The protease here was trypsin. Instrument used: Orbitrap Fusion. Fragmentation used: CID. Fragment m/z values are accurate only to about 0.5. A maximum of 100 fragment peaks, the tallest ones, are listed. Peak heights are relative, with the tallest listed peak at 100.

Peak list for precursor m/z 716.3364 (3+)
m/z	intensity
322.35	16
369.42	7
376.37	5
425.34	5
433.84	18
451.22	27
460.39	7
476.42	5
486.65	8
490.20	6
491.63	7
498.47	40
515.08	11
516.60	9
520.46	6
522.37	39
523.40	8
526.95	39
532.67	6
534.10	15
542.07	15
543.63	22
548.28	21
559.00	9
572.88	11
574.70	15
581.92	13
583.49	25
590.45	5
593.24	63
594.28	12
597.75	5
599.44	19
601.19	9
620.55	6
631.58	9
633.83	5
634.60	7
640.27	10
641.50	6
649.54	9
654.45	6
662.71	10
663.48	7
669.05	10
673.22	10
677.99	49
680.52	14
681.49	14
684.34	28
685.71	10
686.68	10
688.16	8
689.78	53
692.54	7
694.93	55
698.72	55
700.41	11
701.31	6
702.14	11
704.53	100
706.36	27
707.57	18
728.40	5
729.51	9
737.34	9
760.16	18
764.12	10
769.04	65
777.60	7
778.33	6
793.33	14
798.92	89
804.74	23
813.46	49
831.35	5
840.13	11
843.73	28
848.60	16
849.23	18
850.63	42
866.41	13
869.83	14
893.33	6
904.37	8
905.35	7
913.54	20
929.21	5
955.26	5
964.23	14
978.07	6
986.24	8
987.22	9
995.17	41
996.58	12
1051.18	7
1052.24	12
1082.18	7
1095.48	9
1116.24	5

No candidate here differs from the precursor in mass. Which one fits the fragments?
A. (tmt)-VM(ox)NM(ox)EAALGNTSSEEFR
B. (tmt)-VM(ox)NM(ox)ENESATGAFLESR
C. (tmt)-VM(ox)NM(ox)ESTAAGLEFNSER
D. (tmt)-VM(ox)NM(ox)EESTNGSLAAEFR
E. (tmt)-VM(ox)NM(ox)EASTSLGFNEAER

D.

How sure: confident, 99%
Peak labels: 322.35 = y(2); 451.22 = y(3); 476.42 = b(2); 522.37 = y(4); 523.40 = y(4) isotope; 590.45 = b(3); 593.24 = y(5); 594.28 = y(5) isotope; 649.54 = b(9)^2; 677.99 = b(10)^2; 706.36 = y(6); 737.34 = b(4); 769.04 = b(12)-18^2; 793.33 = y(7); 813.46 = b(13)^2; 849.23 = b(14)^2 or b(5)-17; 850.63 = y(8); 866.41 = b(5); 913.54 = b(15)^2; 987.22 = b(16)^2